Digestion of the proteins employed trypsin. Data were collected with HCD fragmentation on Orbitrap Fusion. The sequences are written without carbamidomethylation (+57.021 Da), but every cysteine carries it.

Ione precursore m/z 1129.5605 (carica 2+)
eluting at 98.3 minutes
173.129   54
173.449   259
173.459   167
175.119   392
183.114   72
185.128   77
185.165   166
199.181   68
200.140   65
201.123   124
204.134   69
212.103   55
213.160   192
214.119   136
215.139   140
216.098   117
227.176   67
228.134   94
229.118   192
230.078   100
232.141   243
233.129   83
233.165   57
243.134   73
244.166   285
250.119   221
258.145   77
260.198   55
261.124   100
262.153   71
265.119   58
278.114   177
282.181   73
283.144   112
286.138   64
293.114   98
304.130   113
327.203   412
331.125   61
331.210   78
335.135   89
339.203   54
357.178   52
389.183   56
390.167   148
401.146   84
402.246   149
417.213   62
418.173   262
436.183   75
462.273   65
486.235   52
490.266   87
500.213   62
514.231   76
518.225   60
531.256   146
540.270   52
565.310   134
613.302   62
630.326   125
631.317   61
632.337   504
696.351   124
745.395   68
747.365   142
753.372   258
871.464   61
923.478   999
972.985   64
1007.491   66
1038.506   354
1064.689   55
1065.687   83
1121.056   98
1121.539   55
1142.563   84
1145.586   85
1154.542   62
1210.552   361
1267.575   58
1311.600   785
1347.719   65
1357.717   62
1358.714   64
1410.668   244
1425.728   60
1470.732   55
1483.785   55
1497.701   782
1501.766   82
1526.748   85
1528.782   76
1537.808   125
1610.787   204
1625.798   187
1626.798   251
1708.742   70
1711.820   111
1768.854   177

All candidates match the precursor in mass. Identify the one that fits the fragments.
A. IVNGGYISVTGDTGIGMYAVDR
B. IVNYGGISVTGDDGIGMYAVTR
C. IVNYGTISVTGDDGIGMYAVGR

Best fit: C
Matched b and y ions stand at 3 for A, 6 for B and 19 for C.

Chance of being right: 0.99
Assignments: 175.119 y1+ | 232.141 y2+ | 331.210 y3+ | 402.246 y4+ | 565.310 y5+ | 696.351 y6+ | 753.372 y7+ | 923.478 y9+ | 1038.506 y10+ | 1210.552 y12+ | 1311.600 y13+ | 1410.668 y14+ | 1497.701 y15+ | 1610.787 y16+ | 1711.820 y17+ | 1768.854 y18+ | 213.160 b2+ | 327.203 b3+ | 490.266 b4+ | 630.326 b6-H2O+ | 185.165 a2+ | 462.273 a4+ | 1121.056 parent-NH3++ | 173.129 internal IS-CO | 183.114 internal IS-H2O | 201.123 internal IS | 214.119 internal VN | 215.139 internal TI | 228.134 internal GIG | 250.119 internal NY-CO | 258.145 internal VTG | 278.114 internal NY | 286.138 internal DGI | 335.135 internal NYG | 436.183 internal NYGT